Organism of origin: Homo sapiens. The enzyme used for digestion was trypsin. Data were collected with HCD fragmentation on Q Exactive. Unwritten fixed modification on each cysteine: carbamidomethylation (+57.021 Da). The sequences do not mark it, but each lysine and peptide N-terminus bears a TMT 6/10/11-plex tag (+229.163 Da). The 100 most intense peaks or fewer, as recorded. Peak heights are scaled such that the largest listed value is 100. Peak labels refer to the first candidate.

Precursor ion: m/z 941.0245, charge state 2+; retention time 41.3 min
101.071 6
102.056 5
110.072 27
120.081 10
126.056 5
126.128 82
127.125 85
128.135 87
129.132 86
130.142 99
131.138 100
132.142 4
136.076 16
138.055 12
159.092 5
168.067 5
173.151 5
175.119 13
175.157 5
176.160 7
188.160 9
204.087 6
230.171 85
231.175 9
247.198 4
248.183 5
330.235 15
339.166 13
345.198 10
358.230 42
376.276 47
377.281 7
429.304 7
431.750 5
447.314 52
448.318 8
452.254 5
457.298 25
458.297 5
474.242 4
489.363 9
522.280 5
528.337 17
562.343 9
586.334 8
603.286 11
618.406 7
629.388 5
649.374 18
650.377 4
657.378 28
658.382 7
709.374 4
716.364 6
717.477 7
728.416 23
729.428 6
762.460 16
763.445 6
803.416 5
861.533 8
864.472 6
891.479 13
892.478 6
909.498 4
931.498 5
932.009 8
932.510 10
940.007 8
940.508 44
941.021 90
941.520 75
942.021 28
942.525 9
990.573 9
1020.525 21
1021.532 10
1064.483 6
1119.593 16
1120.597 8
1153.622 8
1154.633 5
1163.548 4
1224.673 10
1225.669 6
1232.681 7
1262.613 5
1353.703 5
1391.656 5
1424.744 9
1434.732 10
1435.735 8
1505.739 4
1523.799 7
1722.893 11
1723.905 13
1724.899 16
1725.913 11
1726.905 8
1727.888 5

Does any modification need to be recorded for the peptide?
No reportable modification.

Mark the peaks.
101.071 is immonium Q, 102.056 is immonium E, 126.128 is reporter ion, 127.125 is reporter ion, 128.135 is reporter ion, 129.132 is reporter ion, 130.142 is reporter ion, 131.138 is reporter ion, 132.142 is reporter ion isotope, 136.076 is immonium Y, 230.171 is tag ion, 231.175 is tag ion isotope, 330.235 is a1, 358.230 is b1, 376.276 is y1, 377.281 is y1 isotope, 429.304 is a2, 447.314 is y2, 448.318 is y2 isotope, 457.298 is b2, 458.297 is b2 isotope, 528.337 is b3, 562.343 is y3, 629.388 is a4, 649.374 is y4, 650.377 is y4 isotope, 657.378 is b4, 658.382 is b4 isotope, 728.416 is b5, 762.460 is y5, 861.533 is y6, 891.479 is b6, 892.478 is b6 isotope, 932.009 is prec-H2O^2+, 932.510 is prec-NH3^2+, 941.021 is prec^2+, 941.520 is prec^2+ isotope, 942.021 is prec^2+ 2nd isotope, 942.525 is prec^2+ 3rd isotope, 990.573 is y7, 1020.525 is b7, 1021.532 is b7 isotope, 1119.593 is b8, 1120.597 is b8 isotope, 1153.622 is y8, 1154.633 is y8 isotope, 1224.673 is y9, 1225.669 is y9 isotope, 1232.681 is b9, 1353.703 is y10, 1424.744 is y11, 1434.732 is b11, 1435.735 is b11 isotope, 1523.799 is y12

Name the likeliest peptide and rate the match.
QVAEAYEVLSDAK
Est. probability: 0.99

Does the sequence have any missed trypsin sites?
Missed cleavages: none.

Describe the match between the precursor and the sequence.
We calculate m/z 941.0221, so the error is +2.5 ppm.

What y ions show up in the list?
y1, y2, y3, y4, y5, y6, y7, y8, y9, y10, y11 and y12.

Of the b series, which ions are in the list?
b1, b2, b3, b4, b5, b6, b7, b8, b9 and b11.